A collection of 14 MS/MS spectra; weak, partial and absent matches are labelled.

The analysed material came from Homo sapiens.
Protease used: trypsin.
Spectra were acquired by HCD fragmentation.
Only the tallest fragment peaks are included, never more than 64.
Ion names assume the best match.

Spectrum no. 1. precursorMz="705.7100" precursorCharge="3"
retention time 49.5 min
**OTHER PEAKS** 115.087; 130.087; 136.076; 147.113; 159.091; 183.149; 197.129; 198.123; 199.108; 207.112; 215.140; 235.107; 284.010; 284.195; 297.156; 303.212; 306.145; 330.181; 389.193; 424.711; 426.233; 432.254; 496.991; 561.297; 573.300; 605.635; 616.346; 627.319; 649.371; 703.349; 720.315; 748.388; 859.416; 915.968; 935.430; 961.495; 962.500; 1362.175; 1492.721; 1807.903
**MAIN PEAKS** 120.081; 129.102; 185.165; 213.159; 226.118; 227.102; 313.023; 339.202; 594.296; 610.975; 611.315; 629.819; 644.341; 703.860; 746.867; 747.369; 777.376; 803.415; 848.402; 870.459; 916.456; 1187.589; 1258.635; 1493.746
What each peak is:
m/z 147.113: y1
m/z 303.212: y2
m/z 432.254: y3
m/z 561.297: y4
m/z 777.376: y6
m/z 389.193: y6++
m/z 848.402: y7
m/z 424.711: y7++
m/z 961.495: y8
m/z 1187.589: y10
m/z 594.296: y10++
m/z 1258.635: y11
m/z 629.819: y11++
m/z 703.349: y12++
m/z 1492.721: y13
m/z 746.867: y13++
m/z 803.415: y14++
m/z 915.968: y16++
m/z 610.975: y16+++
m/z 213.159: b2
m/z 284.195: b3
m/z 129.102: y1-H2O
m/z 130.087: y1-NH3
m/z 185.165: a2
m/z 198.123: internal PQ-CO
m/z 199.108: internal PE-CO
m/z 207.112: internal SF-CO
m/z 226.118: internal PQ
m/z 227.102: internal PE
m/z 235.107: internal SF
m/z 297.156: internal APQ
m/z 306.145: internal SFA
m/z 339.202: internal PQI
m/z 426.233: internal PQIS
m/z 573.300: internal PQISF
m/z 644.341: internal PQISFA
m/z 120.081: imm F
m/z 611.315: y16+++ isotope
m/z 747.369: y13++ isotope
m/z 962.500: y8 isotope
Ranking:
1) VLAPQISFAPEIASEEERK at M+1 [90%]

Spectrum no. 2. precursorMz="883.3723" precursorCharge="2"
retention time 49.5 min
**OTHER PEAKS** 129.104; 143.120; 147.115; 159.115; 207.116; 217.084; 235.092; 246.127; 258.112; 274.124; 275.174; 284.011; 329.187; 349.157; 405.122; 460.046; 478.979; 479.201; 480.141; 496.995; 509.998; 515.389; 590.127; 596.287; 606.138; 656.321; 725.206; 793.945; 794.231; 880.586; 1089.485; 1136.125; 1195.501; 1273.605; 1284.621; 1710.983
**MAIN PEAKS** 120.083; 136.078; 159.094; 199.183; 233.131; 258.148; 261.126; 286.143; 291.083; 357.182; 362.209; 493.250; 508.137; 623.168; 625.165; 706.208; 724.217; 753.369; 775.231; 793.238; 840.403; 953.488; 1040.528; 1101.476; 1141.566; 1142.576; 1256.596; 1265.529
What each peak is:
m/z 147.115: y1
m/z 275.174: y2
m/z 362.209: y3
m/z 493.250: y4
m/z 656.321: y5
m/z 753.369: y6
m/z 840.403: y7
m/z 953.488: y8
m/z 1040.528: y9
m/z 1141.566: y10
m/z 1256.596: y11
m/z 349.157: b3
m/z 129.104: y1-H2O
m/z 258.148: y2-NH3
m/z 207.116: a2
m/z 217.084: internal DT
m/z 233.131: internal PY-CO
m/z 261.126: internal PY
m/z 479.201: internal SPYM
m/z 120.083: imm F
m/z 136.078: imm Y
m/z 1142.576: y10 isotope
Ranking:
1) FSNC(+57.02)DTSLSPYMSQK at M+1 [50%]
2) FSN(+0.98)C(+57.02)DTSLSPYMSQK [40%]
The extra dalton could be deamidation or an isotope peak.

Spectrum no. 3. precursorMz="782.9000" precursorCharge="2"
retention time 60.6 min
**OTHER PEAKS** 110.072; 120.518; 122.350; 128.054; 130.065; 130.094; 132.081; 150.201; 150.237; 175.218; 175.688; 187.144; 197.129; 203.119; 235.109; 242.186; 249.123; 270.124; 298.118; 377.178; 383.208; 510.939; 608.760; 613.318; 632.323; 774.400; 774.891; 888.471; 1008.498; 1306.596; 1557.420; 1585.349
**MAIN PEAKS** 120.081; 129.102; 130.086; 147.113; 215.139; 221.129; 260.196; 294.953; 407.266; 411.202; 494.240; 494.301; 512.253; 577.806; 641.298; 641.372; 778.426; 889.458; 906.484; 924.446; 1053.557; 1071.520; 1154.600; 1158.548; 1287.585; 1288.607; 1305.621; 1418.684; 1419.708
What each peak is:
m/z 147.113: y1
m/z 260.196: y2
m/z 407.266: y3
m/z 494.301: y4
m/z 641.372: y5
m/z 778.426: y6
m/z 906.484: y7
m/z 1053.557: y8
m/z 1154.600: y9
m/z 577.806: y9++
m/z 298.118: b2
m/z 411.202: b3
m/z 512.253: b4
m/z 924.446: b7
m/z 1071.520: b8
m/z 1158.548: b9
m/z 1305.621: b10
m/z 1418.684: b11
m/z 129.102: y1-H2O
m/z 130.086: y1-NH3
m/z 242.186: y2-H2O
m/z 888.471: y7-H2O
m/z 889.458: y7-NH3
m/z 494.240: b4-H2O
m/z 641.298: b5-H2O
m/z 1287.585: b10-H2O
m/z 270.124: a2
m/z 383.208: a3
m/z 774.400: parent-NH3++
m/z 187.144: internal IT-CO
m/z 197.129: internal IT-H2O
m/z 215.139: internal IT
m/z 221.129: internal TF-CO
m/z 235.109: internal FS
m/z 249.123: internal TF
m/z 110.072: imm H
m/z 120.081: imm F
Ranking:
1) (-17.03)-QWITFQHFSFLK [99%]

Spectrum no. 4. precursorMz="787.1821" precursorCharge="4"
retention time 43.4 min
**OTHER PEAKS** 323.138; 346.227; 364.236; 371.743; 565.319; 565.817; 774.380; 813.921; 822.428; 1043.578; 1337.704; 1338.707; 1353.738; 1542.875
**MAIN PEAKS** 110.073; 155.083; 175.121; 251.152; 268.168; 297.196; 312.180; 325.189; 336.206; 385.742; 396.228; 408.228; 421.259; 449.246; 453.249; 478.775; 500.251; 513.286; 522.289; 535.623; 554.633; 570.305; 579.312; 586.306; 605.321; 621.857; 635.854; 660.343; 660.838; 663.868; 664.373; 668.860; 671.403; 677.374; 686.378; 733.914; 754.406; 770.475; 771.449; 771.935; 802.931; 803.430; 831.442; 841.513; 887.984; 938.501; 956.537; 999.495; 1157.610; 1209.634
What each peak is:
m/z 175.121: y1
m/z 312.180: y2
m/z 449.246: y3
m/z 586.306: y4
m/z 774.380: y6
m/z 999.495: y8
m/z 500.251: y8++
m/z 1209.634: y10
m/z 605.321: y10++
m/z 1337.704: y11
m/z 754.406: y13++
m/z 802.931: y14++
m/z 535.623: y14+++
m/z 831.442: y15++
m/z 554.633: y15+++
m/z 887.984: y16++
m/z 938.501: y17++
m/z 251.152: b2
m/z 364.236: b3
m/z 671.403: b6
m/z 336.206: b6++
m/z 770.475: b7
m/z 385.742: b7++
m/z 841.513: b8
m/z 421.259: b8++
m/z 956.537: b9
m/z 478.775: b9++
m/z 1043.578: b10
m/z 522.289: b10++
m/z 1157.610: b11
m/z 579.312: b11++
m/z 635.854: b12++
m/z 686.378: b13++
m/z 660.343: y11-H2O++
m/z 660.838: y11-NH3++
m/z 822.428: y15-H2O++
m/z 346.227: b3-H2O
m/z 513.286: b10-H2O++
m/z 570.305: b11-H2O++
m/z 1353.738: b13-H2O
m/z 677.374: b13-H2O++
m/z 733.914: b14-H2O++
m/z 155.083: internal GP
m/z 268.168: internal LGP
m/z 325.189: internal LGPG
m/z 396.228: internal PGLQ
m/z 110.073: imm H
m/z 803.430: y14++ isotope
m/z 1338.707: y11 isotope
Ranking:
1) HLLHGLVADSNLTLGPGLQPLPQTSHHHR [99%]

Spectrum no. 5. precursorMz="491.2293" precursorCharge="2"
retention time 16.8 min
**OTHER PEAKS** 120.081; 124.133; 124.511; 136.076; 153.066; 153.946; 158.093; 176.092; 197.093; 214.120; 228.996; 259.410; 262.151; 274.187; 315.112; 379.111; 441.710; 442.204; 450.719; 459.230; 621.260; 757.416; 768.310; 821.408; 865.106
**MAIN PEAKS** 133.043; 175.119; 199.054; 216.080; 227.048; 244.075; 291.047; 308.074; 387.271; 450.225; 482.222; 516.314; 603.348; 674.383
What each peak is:
m/z 175.119: y1
m/z 274.187: y2
m/z 387.271: y3
m/z 516.314: y4
m/z 603.348: y5
m/z 674.383: y6
m/z 308.074: b2
m/z 379.111: b3
m/z 158.093: y1-NH3
m/z 757.416: y7-CH4SO
m/z 244.075: b2-CH4SO
m/z 315.112: b3-CH4SO
m/z 133.043: a1
m/z 459.230: parent-CH4SO++
m/z 482.222: parent-H2O++
Ranking:
1) C(+57.02)M(+15.99)ASELVR [99%]

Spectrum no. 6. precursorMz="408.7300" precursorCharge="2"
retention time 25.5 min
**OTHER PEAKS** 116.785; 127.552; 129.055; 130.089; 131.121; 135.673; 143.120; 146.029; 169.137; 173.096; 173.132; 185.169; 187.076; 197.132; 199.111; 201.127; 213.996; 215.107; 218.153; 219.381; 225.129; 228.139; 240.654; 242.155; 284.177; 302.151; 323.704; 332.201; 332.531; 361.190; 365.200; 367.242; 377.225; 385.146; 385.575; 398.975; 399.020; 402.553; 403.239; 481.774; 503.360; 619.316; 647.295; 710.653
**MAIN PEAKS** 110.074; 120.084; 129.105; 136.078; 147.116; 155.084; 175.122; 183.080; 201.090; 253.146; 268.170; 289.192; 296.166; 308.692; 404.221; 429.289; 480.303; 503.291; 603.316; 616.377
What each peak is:
m/z 147.116: y1
m/z 218.153: y2
m/z 289.192: y3
m/z 404.221: y4
m/z 503.291: y5
m/z 616.377: y6
m/z 308.692: y6++
m/z 201.090: b2
m/z 129.105: y1-H2O
m/z 130.089: y1-NH3
m/z 201.127: y2-NH3
m/z 183.080: b2-H2O
m/z 296.166: b3-H2O
m/z 173.096: a2
m/z 187.076: internal N(+0.98)A
m/z 215.107: internal VN(+0.98)
Ranking:
1) EAIVN(+0.98)AAK [99%]

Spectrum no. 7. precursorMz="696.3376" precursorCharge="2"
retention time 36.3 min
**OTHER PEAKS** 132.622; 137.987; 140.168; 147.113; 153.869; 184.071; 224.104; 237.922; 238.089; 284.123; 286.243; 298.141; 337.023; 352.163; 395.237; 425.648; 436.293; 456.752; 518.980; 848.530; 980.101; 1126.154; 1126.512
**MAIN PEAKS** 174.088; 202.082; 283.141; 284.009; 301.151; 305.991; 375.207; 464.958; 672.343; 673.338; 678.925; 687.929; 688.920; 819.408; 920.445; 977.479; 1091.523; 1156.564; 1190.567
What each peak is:
m/z 147.113: y1
m/z 375.207: y3
m/z 672.343: y6
m/z 819.408: y7
m/z 920.445: y8
m/z 977.479: y9
m/z 1091.523: y10
m/z 202.082: b2
m/z 301.151: b3
m/z 184.071: b2-H2O
m/z 283.141: b3-H2O
m/z 284.123: b3-NH3
m/z 174.088: a2
m/z 298.141: internal PAE
Ranking:
1) NSVNGTFPAEPMK [99%]

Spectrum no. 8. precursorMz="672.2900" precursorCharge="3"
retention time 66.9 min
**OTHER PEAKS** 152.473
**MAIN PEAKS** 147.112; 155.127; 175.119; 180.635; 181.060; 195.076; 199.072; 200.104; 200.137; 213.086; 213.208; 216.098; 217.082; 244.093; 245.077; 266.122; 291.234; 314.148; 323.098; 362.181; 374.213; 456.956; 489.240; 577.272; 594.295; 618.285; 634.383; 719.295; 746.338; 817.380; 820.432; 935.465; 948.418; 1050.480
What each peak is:
m/z 175.119: y1
m/z 374.213: y3
m/z 489.240: y4
m/z 618.285: y5
m/z 746.338: y6
m/z 817.380: y7
m/z 948.418: y8
m/z 245.077: b2
m/z 217.082: a2
m/z 200.104: internal AQ
m/z 216.098: internal QS
m/z 244.093: internal EN
Ranking:
1) DENQSIN(+0.98)HQMAQEDAQR [35%]
2) DEN(+0.98)QSINHQMAQEDAQR [25%]
3) DENQSINHQ(+0.98)MAQEDAQR [20%]
4) DENQ(+0.98)SINHQMAQEDAQR [15%]
Too few site-determining ions to place the modification firmly.

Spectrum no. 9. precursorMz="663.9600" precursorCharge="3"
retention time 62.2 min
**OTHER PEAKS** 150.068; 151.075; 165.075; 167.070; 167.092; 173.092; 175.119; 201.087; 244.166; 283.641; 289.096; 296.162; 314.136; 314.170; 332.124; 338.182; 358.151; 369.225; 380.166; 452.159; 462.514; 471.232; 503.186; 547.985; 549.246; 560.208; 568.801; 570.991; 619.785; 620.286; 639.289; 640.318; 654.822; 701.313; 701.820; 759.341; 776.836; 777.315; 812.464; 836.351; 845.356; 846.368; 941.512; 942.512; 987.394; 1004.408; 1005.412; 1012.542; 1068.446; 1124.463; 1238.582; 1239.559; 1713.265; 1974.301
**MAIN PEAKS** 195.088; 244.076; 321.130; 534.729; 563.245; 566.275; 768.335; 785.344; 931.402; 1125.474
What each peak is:
m/z 175.119: y1
m/z 338.182: y2
m/z 566.275: y4
m/z 283.641: y4++
m/z 768.335: y6
m/z 931.402: y7
m/z 1068.446: y8
m/z 534.729: y8++
m/z 1125.474: y9
m/z 563.245: y9++
m/z 1238.582: y10
m/z 619.785: y10++
m/z 701.313: y11++
m/z 549.246: y4-NH3
m/z 167.092: internal GH-CO
m/z 195.088: internal GH
m/z 358.151: internal GHY
m/z 471.232: internal YLGH
m/z 503.186: internal HYSD
m/z 701.820: y11++ isotope
Ranking:
1) N(+0.98)AKC(+57.02)NYLGHYSDPMYR [50%]
2) NAKC(+57.02)N(+0.98)YLGHYSDPMYR [40%]
3) NAKC(+57.02)NYLGHYSDPMYR at M+1 [5%]

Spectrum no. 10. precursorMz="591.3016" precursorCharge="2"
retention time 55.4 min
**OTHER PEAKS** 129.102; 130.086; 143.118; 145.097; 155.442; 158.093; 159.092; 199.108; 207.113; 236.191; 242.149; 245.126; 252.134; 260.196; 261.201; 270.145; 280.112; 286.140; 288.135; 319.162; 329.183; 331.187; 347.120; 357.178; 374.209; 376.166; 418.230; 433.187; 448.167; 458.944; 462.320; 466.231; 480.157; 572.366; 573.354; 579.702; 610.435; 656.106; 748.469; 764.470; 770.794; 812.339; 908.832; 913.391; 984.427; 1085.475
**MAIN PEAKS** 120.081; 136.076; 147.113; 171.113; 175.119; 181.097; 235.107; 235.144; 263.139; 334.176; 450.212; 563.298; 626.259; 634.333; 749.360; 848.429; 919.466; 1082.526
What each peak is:
m/z 175.119: y1
m/z 450.212: y4
m/z 563.298: y5
m/z 634.333: y6
m/z 749.360: y7
m/z 848.429: y8
m/z 919.466: y9
m/z 1082.526: y10
m/z 263.139: b2
m/z 334.176: b3
m/z 158.093: y1-NH3
m/z 376.166: y3-NH3
m/z 433.187: y4-NH3
m/z 245.126: b2-H2O
m/z 235.144: a2
m/z 143.118: internal AV-CO
m/z 171.113: internal AV
m/z 207.113: internal YA-CO
m/z 235.107: internal YA
m/z 242.149: internal AIG
m/z 286.140: internal AVN(+0.98)
m/z 357.178: internal AVN(+0.98)A
m/z 136.076: imm Y
Ranking:
1) VYAVN(+0.98)AIGMSR [99%]

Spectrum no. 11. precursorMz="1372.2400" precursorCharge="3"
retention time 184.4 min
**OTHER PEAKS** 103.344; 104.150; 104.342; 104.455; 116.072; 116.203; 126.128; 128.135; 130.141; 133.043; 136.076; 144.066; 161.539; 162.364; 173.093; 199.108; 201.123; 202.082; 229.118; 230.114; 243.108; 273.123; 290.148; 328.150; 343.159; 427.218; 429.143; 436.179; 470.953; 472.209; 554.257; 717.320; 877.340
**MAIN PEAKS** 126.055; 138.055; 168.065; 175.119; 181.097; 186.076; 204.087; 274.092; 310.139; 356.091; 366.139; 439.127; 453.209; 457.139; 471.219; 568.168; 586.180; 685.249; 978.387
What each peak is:
m/z 175.119: y1
m/z 290.148: y2
m/z 453.209: y3
m/z 554.257: y4
m/z 717.320: y5
m/z 436.179: y3-NH3
m/z 133.043: a1
m/z 136.076: imm Y
Ranking:
1) C(+57.02)DPTEVELDNQIVTATQSNIC(+57.02)DEDSATETC(+57.02)YTYDR at M+1 [35%]
2) C(+57.02)DPTEVELDNQIVTATQSN(+0.98)IC(+57.02)DEDSATETC(+57.02)YTYDR [10%]
3) C(+57.02)DPTEVELDN(+0.98)QIVTATQSNIC(+57.02)DEDSATETC(+57.02)YTYDR [5%]
4) something unlisted [50%]

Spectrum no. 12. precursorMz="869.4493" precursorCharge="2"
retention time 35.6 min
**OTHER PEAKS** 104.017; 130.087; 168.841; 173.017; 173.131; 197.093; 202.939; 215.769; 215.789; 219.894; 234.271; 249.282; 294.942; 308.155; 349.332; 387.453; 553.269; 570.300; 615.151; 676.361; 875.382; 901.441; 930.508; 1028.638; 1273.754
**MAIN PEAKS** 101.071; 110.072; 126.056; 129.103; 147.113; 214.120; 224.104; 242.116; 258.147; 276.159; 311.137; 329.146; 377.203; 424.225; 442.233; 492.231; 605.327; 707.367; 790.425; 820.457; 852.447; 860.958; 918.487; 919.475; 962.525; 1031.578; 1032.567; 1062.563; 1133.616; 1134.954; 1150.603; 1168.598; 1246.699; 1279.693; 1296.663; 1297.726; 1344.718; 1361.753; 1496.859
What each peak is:
m/z 147.113: y1
m/z 276.159: y2
m/z 377.203: y3
m/z 492.231: y4
m/z 676.361: y6
m/z 1168.598: y10
m/z 1296.663: y11
m/z 242.116: b2
m/z 329.146: b3
m/z 442.233: b4
m/z 129.103: y1-H2O
m/z 130.087: y1-NH3
m/z 258.147: y2-H2O
m/z 901.441: y8-NH3
m/z 1150.603: y10-H2O
m/z 224.104: b2-H2O
m/z 311.137: b3-H2O
m/z 424.225: b4-H2O
m/z 553.269: b5-NH3
m/z 214.120: a2
m/z 101.071: imm Q
m/z 110.072: imm H
Ranking:
1) (+42.01)-QASIQHIQNAIDTEK [90%]

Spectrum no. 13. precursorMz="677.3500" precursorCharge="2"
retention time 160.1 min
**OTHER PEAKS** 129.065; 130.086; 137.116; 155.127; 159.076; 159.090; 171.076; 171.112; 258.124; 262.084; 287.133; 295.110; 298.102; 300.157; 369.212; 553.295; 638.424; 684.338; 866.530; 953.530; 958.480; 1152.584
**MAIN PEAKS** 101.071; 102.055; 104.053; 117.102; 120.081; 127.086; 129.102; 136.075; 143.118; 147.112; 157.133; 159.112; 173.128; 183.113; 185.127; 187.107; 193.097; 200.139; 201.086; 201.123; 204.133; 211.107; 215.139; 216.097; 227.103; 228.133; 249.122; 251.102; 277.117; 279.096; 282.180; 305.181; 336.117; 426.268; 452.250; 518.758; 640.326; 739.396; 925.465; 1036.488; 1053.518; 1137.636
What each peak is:
m/z 147.112: y1
m/z 204.133: y2
m/z 305.181: y3
m/z 452.250: y4
m/z 553.295: y5
m/z 640.326: y6
m/z 739.396: y7
m/z 925.465: y9
m/z 1053.518: y10
m/z 1152.584: y11
m/z 201.123: b2
m/z 129.102: y1-H2O
m/z 130.086: y1-NH3
m/z 187.107: y2-NH3
m/z 1036.488: y10-NH3
m/z 183.113: b2-H2O
m/z 282.180: b3-H2O
m/z 173.128: a2
m/z 159.076: internal TG
m/z 200.139: internal VQ-CO
m/z 228.133: internal VQ
m/z 249.122: internal TF
m/z 101.071: imm Q
m/z 102.055: imm E
m/z 120.081: imm F
Ranking:
1) LSVQGEVSTFTGK at M+1 [90%]

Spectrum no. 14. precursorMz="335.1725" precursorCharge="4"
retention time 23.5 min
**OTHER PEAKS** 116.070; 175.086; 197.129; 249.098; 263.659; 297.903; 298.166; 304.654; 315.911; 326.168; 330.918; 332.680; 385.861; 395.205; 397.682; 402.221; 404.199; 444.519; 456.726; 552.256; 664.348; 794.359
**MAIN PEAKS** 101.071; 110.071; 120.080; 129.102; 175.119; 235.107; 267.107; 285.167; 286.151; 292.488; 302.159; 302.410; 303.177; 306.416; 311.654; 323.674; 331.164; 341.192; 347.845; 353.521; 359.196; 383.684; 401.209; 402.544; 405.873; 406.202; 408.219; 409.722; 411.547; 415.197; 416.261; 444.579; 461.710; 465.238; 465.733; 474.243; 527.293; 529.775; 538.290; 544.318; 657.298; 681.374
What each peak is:
m/z 175.119: y1
m/z 303.177: y2
m/z 416.261: y3
m/z 544.318: y4
m/z 681.374: y5
m/z 341.192: y5++
m/z 409.722: y6++
m/z 474.243: y7++
m/z 538.290: y8++
m/z 359.196: y8+++
m/z 408.219: y9+++
m/z 306.416: y9++++
m/z 657.298: b5
m/z 794.359: b6
m/z 397.682: b6++
m/z 461.710: b7++
m/z 285.167: y2-H2O
m/z 286.151: y2-NH3
m/z 527.293: y4-NH3
m/z 664.348: y5-NH3
m/z 332.680: y5-NH3++
m/z 401.209: y6-NH3++
m/z 465.238: y7-H2O++
m/z 465.733: y7-NH3++
m/z 529.775: y8-NH3++
m/z 235.107: a2
m/z 330.918: parent-NH3++++
m/z 249.098: internal EH-H2O
m/z 267.107: internal EH
m/z 395.205: internal KEH
m/z 101.071: imm Q
m/z 110.071: imm H
m/z 120.080: imm F
Ranking:
1) N(+0.98)FKEHHQLQR [99%]